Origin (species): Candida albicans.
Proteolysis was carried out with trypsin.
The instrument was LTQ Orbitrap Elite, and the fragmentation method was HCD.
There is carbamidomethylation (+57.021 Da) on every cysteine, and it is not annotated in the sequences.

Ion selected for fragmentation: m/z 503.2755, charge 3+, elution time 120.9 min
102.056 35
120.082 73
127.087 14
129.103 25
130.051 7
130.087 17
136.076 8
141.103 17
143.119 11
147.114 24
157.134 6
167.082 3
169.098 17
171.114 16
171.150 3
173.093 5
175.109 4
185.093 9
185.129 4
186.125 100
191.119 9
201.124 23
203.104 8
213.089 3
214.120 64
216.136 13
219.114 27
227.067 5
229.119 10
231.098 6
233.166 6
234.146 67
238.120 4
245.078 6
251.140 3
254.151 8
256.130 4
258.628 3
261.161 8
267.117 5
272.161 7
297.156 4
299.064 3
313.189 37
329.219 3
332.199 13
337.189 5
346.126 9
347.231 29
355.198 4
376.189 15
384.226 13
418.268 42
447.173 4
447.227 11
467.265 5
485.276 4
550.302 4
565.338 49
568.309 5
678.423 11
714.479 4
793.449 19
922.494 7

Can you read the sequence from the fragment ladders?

The neutral mass is 1506.805 Da for the 3+ precursor at m/z 503.2755.

y series, C-terminal end first, starting from the mass of water plus a proton (19.018):
y1 147.114: +128.096 = K
y2 234.146: +87.032 = S
y3 347.231: +113.085 = L/I
y4 418.268: +71.037 = A
y5 565.338: +147.070 = F
y6 678.423: +113.085 = L/I
y7 793.449: +115.026 = D
y8 922.494: +129.045 = E
The whole peptide (MH+) lies 585.32 above the last y ion, matching a gap, left open

The b-ion series, read from the N-terminus, with a start of 1.007 (one proton):
b2 214.120: +213.113 = a gap that fits G + R, or N + V (order open)
b3 313.189: +99.069 = V
b4 384.226: +71.037 = A
b5 485.276: +101.050 = T

Between the cleavages of b 485.276 and y 922.494, by the precursor mass: 101.05 = T

Reading, N- to C-terminus: [gap 213.113]VATTEDLFALSK (unresolved stretches are given as masses). Each L may be isoleucine.

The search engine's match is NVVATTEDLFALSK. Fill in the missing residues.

NV weighs 213.111, for the gap of 213.113.
Its calculated mass is 1506.793 Da, and the precursor gives 1506.805.

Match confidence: 99%
Ions assigned: 102.056 is immonium E; 120.082 is immonium F; 129.103 is y1-H2O; 130.087 is y1-NH3; 143.119 is int VA-CO; 147.114 is y1; 157.134 is int AL-CO; 171.114 is int VA; 173.093 is int AT; 175.109 is int TT-CO; 185.093 is int TT-H2O; 185.129 is int AL; 186.125 is a2; 191.119 is int FA-CO; 201.124 is y4-NH3^2; 203.104 is int TT; 213.089 is int TE-H2O; 214.120 is b2; 216.136 is y2-H2O; 219.114 is int FA; 227.067 is int ED-H2O; 229.119 is int DL; 231.098 is int TE; 233.166 is int LF-CO; 234.146 is y2; 245.078 is int ED; 254.151 is int VAT-H2O; 261.161 is int LF; 272.161 is int VAT; 313.189 is b3; 329.219 is y3-H2O; 332.199 is int LFA; 346.126 is int TED; 347.231 is y3; 376.189 is int DLF; 384.226 is b4; 418.268 is y4; 447.173 is int TTED; 447.227 is int DLFA; 467.265 is b5-H2O; 485.276 is b5; 565.338 is y5; 568.309 is b6-H2O; 678.423 is y6; 793.449 is y7; 922.494 is y8